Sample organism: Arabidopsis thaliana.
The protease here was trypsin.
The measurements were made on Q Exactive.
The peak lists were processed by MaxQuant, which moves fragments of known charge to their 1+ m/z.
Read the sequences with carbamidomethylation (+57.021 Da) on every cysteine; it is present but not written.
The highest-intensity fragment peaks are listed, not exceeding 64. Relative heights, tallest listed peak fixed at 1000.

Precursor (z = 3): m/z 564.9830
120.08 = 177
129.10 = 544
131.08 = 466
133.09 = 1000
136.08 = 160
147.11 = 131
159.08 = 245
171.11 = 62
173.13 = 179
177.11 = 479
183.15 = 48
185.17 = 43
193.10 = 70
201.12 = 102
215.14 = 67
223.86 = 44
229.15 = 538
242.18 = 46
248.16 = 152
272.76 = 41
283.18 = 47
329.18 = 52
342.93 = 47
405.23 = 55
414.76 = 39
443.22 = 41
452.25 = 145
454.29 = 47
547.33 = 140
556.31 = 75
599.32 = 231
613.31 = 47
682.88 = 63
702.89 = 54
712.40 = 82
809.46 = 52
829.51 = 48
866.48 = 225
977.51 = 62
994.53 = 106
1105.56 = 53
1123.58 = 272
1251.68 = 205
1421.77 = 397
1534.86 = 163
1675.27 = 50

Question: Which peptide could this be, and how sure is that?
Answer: {"SALGLKEQGPLFGFTK": "very strong, 99%"}

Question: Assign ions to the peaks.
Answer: {"129.10": "y1-H2O", "131.08": "a2", "1421.77": "y13", "1123.58": "y10", "159.08": "b2", "599.32": "y5", "866.48": "y8", "1251.68": "y11", "120.08": "imm F", "1534.86": "y14", "248.16": "y2", "452.25": "y4", "147.11": "y1", "994.53": "y9", "712.40": "y6", "682.88": "y12^2", "171.11": "internal-LG", "977.51": "y9-NH3", "405.23": "y7^2", "702.89": "y13-NH3^2", "1105.56": "y10-H2O", "329.18": "b4", "809.46": "y7", "242.18": "internal-LK", "443.22": "internal-KEQG"}

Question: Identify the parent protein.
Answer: Photosystem II 22 kDa protein, chloroplastic (PSBS, Q9XF91), residues 176 to 191 (other genes whose proteins hold it: 1).

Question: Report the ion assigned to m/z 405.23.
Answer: Peak at m/z 405.23, assigned y7^2: the last 7 residues (PLFGFTK), charge 2+.

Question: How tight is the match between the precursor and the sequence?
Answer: Taking 564.9822 as the calculated m/z, the error equals +1.5 ppm.

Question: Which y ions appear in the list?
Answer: y1, y2, y4, y5, y6, y7, y8, y9, y10, y11, y12, y13 and y14.